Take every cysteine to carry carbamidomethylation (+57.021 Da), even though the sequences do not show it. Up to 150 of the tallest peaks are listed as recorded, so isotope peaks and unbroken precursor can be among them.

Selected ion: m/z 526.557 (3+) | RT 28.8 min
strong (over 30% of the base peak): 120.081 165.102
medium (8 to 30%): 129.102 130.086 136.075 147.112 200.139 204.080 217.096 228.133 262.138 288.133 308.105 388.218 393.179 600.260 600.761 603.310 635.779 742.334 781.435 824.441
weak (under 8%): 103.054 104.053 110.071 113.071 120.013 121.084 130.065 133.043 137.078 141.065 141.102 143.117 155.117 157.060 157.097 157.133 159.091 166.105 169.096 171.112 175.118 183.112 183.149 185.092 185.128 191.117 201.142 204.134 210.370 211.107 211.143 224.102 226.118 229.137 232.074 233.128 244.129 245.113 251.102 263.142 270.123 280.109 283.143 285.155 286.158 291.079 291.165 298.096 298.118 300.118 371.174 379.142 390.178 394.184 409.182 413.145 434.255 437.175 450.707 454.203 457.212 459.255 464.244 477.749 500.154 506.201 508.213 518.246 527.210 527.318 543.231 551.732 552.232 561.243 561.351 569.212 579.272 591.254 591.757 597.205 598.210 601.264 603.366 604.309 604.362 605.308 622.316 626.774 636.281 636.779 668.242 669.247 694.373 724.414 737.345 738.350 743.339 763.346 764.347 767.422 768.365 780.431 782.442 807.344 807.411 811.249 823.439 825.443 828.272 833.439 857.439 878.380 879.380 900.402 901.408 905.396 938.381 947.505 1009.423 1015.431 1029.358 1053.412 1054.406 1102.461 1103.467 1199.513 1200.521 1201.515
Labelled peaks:
147.11  y1+
262.14  y2+
393.18  y3+
603.31  y5+
763.35  y6+
900.40  y7+
450.71  y7++
1015.43  y8+
508.21  y8++
1102.46  y9+
551.73  y9++
1199.51  y10+
600.26  y10++
635.78  y11++
308.11  b2+
379.14  b3+
129.10  y1-H2O+
130.09  y1-NH3+
244.13  y2-H2O+
245.11  y2-NH3+
591.25  y10-H2O++
626.77  y11-H2O++
280.11  a2+
300.12  int(PSD)
371.17  int(CPI)
437.18  int(PSDH)
457.21  int(PIMD)
500.15  int(SDHC)
597.21  int(PSDHC)
104.05  imm(M)
110.07  imm(H)
120.08  imm(F)
133.04  imm(C(cam))
121.08  imm(F) isotope
263.14  y2+ isotope
394.18  y3+ isotope
552.23  y9++ isotope
591.76  y10-H2O++ isotope
598.21  int(PSDHC) isotope
600.76  y10++ isotope
601.26  y10++ 2nd isotope
604.31  y5+ isotope
636.28  y11++ isotope
636.78  y11++ 2nd isotope
764.35  y6+ isotope
901.41  y7+ isotope
1103.47  y9+ isotope
1200.52  y10+ isotope
1201.52  y10+ 2nd isotope
Interpretation: FCAPSDHCPIMDK
Chance of being right: 99%
Modifications: only the fixed ones | Molecular formula: C66H100N18O21S3 | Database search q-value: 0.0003

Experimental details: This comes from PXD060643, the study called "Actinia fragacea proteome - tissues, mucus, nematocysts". Source organism: Actinia fragacea. The protease here was trypsin. Run on Q Exactive HF.